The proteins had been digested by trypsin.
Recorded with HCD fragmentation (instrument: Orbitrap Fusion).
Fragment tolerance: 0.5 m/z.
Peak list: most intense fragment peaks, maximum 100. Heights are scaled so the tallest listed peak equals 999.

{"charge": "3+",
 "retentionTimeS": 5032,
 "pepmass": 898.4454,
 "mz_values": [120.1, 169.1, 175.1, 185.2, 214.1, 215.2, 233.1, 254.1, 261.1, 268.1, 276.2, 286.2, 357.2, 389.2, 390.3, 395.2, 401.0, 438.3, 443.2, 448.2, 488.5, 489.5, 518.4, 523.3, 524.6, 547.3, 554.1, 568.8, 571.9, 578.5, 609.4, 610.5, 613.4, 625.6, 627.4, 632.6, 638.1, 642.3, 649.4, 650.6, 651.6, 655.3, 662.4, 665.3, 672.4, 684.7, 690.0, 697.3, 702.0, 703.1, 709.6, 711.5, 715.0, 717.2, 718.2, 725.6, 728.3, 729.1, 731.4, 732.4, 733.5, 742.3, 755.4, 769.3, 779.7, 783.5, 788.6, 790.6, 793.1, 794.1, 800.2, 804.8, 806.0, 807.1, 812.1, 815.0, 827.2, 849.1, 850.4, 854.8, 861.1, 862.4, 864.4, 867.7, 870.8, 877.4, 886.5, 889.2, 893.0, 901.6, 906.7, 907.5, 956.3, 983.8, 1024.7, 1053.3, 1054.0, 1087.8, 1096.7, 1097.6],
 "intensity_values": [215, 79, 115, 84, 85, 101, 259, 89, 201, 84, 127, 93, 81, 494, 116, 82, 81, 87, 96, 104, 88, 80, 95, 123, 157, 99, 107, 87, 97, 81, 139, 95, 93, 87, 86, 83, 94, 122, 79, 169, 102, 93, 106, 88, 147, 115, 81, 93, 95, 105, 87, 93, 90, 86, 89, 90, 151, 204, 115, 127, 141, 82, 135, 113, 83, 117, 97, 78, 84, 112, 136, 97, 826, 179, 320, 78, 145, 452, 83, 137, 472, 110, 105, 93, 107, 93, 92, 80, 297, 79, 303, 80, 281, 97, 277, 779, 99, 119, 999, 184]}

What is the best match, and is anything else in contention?
LFQISGHVDRPC[Carbamidomethyl]VVEESMSISFR (prob. 0.99)

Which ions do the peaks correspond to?
120.1 is Imm-F, 175.1 is y1, 233.1 is a2, 261.1 is b2, 389.2 is b3, 390.3 is b3 iso1, 609.4 is y5, 642.3 is y11²⁺, 755.4 is b13²⁺ or a7, 804.8 is b14²⁺, 812.1 is y21³⁺, 827.2 is y7, 849.1 is y14²⁺, 864.4 is b8-H2O, 906.7 is y15²⁺, 956.3 is y8, 1024.7 is y17²⁺, 1053.3 is y18²⁺, 1096.7 is y19²⁺

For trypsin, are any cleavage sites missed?
Count: 0.

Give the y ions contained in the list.
y1, y5, y7, y8, y11, y14, y15, y17, y18, y19 and y21.

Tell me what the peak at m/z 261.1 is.
It is b2 at m/z 261.1: the first 2 residues (LF), charge 1+.

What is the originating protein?
NADH-quinone oxidoreductase subunit F (NS258_06745, A0A147J212, Sphingomonas sanguinis), residues 243 to 265 (not unique: other genes encoding it, 1).